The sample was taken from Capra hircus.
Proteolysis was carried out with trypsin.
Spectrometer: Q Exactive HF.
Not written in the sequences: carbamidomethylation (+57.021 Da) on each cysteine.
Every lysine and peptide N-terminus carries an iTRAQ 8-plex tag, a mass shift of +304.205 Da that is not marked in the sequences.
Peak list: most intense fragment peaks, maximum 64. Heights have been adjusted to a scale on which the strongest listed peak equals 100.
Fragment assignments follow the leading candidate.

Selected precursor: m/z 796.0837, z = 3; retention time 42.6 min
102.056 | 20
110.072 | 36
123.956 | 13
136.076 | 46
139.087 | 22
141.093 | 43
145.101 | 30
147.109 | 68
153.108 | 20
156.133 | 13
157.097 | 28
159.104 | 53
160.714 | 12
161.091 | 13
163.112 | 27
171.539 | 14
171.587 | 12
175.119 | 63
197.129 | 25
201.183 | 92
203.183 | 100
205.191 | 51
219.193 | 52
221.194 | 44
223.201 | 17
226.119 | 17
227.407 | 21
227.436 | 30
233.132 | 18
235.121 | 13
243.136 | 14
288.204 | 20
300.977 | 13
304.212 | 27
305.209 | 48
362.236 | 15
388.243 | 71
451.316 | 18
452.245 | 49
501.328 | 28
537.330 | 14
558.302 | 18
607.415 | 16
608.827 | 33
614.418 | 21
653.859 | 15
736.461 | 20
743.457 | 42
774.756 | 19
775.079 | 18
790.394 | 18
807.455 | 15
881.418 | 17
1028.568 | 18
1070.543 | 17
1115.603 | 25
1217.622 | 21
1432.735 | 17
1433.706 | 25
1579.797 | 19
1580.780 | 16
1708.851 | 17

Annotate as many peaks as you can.
102.056 = imm E, 136.076 = imm Y, 175.119 = y1, 304.212 = y2 2+, 452.245 = b1, 537.330 = a2, 558.302 = y6 2+, 607.415 = y2, 608.827 = y7 2+, 614.418 = b3-CH4SO, 736.461 = y3, 743.457 = b4-CH4SO, 774.756 = precursor-CH4SO 3+, 790.394 = y10 2+, 807.455 = b4, 1028.568 = y5, 1115.603 = y6, 1432.735 = y9, 1579.797 = y10, 1708.851 = y11

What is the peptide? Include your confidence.
M(+15.99)LLEFTDTSYEEKR
How sure: 0.99